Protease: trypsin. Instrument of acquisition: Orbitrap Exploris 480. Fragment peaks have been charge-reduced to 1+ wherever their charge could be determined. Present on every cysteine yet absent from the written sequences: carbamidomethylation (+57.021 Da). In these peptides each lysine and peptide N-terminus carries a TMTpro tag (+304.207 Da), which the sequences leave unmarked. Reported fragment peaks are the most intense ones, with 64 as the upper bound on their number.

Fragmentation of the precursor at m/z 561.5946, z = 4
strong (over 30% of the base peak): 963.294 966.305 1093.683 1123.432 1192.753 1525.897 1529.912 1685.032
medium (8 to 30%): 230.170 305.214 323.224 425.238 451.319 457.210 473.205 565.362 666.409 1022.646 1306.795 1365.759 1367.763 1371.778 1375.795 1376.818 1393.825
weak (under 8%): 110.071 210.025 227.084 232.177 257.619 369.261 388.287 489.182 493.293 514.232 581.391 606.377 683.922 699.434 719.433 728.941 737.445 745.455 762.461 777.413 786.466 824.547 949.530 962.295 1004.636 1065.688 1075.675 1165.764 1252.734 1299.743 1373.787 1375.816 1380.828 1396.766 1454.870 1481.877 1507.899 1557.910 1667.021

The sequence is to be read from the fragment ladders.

In neutral form, the 4+ precursor at m/z 561.5946 has a mass of 2242.349 Da.

y ions in order from the C-terminus, measured from water plus a proton (19.018):
y1 451.319: +432.301 = K(+304.21)
y2 565.362: +114.043 = N
y3 666.409: +101.047 = T
y4 737.445: +71.036 = A
Spacing between the final y ion and MH+: 1505.91 = unidentified residues

b series read N-terminus first; origin at a proton (1.007):
b2 824.547: +823.540 = a mass that would fit K(+304.21) + S, after taking off the terminal +304.21
b4 1022.646: +198.099 = a mass that would fit P + T
b5 1093.683: +71.037 = A
b6 1192.753: +99.070 = V
b7 1306.795: +114.042 = N
b8 1393.825: +87.030 = S

Joining the ladders at b 1393.825 and y 737.445: 113.09 = L/I

What the steps support is [823.540 Da][198.099 Da]AVNSLATNK; they leave the rest open. Each L may be isoleucine.

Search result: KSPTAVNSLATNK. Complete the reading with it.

- (tmtpro)-K(tmtpro)S: calculated 823.541, observed 823.540
- PT: calculated 198.100, observed 198.099
Peptide mass: 2242.347 Da (calculated).

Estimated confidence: 99%
Matched peaks: 451.319 -> y1; 565.362 -> y2; 666.409 -> y3; 737.445 -> y4; 369.261 -> b1 2+; 824.547 -> b2; 1022.646 -> b4; 1093.683 -> b5; 1192.753 -> b6; 1306.795 -> b7; 1393.825 -> b8; 719.433 -> y4-H2O; 1004.636 -> b4-H2O; 1075.675 -> b5-H2O; 1375.816 -> b8-H2O; 1065.688 -> a5; 305.214 -> tag ion